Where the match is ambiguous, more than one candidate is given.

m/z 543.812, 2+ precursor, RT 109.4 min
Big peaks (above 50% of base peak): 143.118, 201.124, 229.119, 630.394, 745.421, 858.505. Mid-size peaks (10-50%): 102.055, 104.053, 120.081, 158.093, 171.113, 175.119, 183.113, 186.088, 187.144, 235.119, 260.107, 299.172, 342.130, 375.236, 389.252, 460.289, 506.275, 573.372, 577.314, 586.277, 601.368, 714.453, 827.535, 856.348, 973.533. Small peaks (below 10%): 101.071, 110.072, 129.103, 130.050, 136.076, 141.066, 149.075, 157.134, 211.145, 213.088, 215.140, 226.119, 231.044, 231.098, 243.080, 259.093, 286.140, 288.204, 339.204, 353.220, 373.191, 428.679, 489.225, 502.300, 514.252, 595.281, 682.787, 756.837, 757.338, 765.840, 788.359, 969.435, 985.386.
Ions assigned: 143.12 = GL-CO internal, 158.09 = y(1)-NH3, 171.11 = GL internal, 175.12 = y(1), 187.14 = TL-CO internal, 201.12 = a(2), 215.14 = TL internal, 229.12 = b(2), 286.14 = LDG internal, 288.20 = y(2), 389.25 = y(3), 460.29 = y(4), 514.25 = b(5), 573.37 = y(5), 630.39 = y(6), 745.42 = y(7), 858.51 = y(8), 973.53 = y(9)
Peptide: LDLDGLATLR, high, 99%
Chemical formula: C47H83N13O16 | Explained intensity: 60% | Cleavages seen: 9 of 9 | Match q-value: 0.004 | Precursor neutral mass: 1085.609 Da | Residues the ladder does not order: none

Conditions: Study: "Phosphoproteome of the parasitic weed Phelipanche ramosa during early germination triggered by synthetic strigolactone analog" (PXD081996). The peptides result from digestion with trypsin. These are HCD spectra acquired on Orbitrap Exploris 240.